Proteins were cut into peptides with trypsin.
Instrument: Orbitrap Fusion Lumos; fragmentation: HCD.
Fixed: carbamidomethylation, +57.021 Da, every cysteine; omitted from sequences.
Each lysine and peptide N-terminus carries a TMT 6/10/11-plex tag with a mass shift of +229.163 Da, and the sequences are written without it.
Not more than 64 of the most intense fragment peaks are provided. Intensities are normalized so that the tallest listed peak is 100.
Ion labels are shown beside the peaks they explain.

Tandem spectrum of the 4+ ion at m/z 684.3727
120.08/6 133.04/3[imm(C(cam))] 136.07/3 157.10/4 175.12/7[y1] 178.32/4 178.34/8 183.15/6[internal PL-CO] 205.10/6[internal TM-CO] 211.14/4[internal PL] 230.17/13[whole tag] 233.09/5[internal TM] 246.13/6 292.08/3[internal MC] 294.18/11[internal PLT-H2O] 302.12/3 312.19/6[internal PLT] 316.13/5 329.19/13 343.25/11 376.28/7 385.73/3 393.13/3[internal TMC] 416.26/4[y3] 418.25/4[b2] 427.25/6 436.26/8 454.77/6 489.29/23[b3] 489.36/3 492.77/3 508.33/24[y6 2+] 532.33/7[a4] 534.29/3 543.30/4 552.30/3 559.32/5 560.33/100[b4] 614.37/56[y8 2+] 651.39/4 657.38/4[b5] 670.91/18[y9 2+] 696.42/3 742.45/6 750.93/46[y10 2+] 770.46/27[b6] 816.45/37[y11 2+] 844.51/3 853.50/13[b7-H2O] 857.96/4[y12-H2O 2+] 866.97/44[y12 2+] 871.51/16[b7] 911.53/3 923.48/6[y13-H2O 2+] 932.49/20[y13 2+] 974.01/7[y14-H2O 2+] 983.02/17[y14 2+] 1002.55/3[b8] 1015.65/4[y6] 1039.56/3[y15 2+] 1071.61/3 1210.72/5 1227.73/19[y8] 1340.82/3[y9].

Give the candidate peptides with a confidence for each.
{"STAAPLTMTMCLPDLKEIQR": 0.99}

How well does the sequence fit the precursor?
Using the theoretical m/z of 684.3731, one obtains an error of -0.6 ppm.